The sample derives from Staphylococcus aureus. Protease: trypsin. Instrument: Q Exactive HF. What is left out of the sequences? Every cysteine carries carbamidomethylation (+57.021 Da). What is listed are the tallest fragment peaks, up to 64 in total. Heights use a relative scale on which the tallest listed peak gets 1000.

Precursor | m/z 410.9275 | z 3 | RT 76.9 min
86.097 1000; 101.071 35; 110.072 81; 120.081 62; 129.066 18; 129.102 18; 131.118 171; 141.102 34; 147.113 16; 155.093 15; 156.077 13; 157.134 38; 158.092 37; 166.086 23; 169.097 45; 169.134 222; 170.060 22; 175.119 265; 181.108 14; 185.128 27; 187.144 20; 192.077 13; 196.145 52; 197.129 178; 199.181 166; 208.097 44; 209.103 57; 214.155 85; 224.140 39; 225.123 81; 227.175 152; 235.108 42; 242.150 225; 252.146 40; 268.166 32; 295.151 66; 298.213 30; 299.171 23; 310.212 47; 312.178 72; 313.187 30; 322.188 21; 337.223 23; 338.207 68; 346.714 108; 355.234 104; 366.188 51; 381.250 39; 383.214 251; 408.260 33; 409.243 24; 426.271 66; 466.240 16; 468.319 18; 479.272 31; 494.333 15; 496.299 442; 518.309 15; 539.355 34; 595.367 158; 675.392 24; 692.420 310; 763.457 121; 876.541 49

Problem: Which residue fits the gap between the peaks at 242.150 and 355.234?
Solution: The interval measures 113.084 and matches leucine or isoleucine (L/I), residue mass 113.084.

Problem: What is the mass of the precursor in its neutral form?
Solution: 1229.761 Da [(m/z − 1.00728) × 3].

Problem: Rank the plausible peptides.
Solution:
1. IQLLAPVIAHR (prob. 99%)

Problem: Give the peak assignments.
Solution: 86.097 immonium L/I | 101.071 immonium Q | 110.072 immonium H | 141.102 internal AP-28 | 157.134 internal LA-28 | 158.092 y1-17 | 169.097 internal AP | 169.134 internal PV-28 | 175.119 y1 | 181.108 internal AH-28 | 185.128 internal LA | 197.129 internal PV | 199.181 internal LL-28 | 209.103 internal AH | 214.155 a2 | 224.140 b2-18 | 225.123 b2-17 | 227.175 internal LL | 242.150 b2 | 268.166 internal APV | 295.151 y2-17 | 298.213 internal LLA | 310.212 internal PVI | 312.178 y2 | 322.188 internal IAH | 337.223 b3-18 | 338.207 b3-17 | 346.714 y6^2+ | 355.234 b3 | 366.188 y3-17 | 381.250 internal LAPV | 383.214 y3 | 426.271 internal QLLA | 468.319 b4 | 479.272 y4-17 | 496.299 y4 | 518.309 internal PVIAH | 539.355 b5 | 595.367 y5 | 675.392 y6-17 | 692.420 y6 | 763.457 y7 | 876.541 y8

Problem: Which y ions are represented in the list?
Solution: y1, y2, y3, y4, y5, y6, y7 and y8.

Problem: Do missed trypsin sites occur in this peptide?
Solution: Zero.